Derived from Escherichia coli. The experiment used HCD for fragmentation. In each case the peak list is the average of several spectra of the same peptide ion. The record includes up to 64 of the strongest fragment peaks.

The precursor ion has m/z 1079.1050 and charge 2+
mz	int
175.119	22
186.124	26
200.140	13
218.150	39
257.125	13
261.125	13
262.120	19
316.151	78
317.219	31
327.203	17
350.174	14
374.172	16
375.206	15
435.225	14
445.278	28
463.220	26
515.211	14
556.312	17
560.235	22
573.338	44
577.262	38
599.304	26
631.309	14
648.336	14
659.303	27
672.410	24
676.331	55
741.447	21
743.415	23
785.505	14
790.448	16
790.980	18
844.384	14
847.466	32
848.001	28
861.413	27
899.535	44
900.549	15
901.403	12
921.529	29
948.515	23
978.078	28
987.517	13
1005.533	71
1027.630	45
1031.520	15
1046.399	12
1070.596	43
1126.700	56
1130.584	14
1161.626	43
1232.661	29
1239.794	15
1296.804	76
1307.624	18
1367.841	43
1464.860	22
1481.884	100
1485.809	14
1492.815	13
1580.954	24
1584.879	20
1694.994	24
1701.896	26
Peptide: SDLFNVNAGIVKNLVQQVAK, 99%
Modifications: none
Theoretical neutral mass: 2156.1954 Da
Protein: Malate dehydrogenase (mdh, P61889)
Position in protein: 88-107
Assigned peaks: y2-H2O (200.140); y2 (218.150); QQ internal (257.125); FN internal (262.120); b3 (316.151); y3 (317.219); NLV internal (327.203); LFN internal (375.206); a4 (435.225); y4 (445.278); b4 (463.220); y5-NH3 (556.312); b5-NH3 (560.235); y5 (573.338); b5 (577.262); a6 (648.336); b6-NH3 (659.303); y6 (672.410); b6 (676.331); y14++ (741.447); b14++ (743.415); y15++ (790.980); b8-NH3 (844.384); y16++ (848.001); b8 (861.413); y8 (899.535); y8 13C (900.549); b9-NH3 (901.403); y17++ (921.529); y18++ (978.078); y9 (1027.630); b10 (1031.520); parent-NH3++ (1070.596); y10 (1126.700); b11 (1130.584); y12 (1296.804); y13 (1367.841); y14-NH3 (1464.860); y14 (1481.884); b14 (1485.809); y15 (1580.954); b15 (1584.879); y16 (1694.994)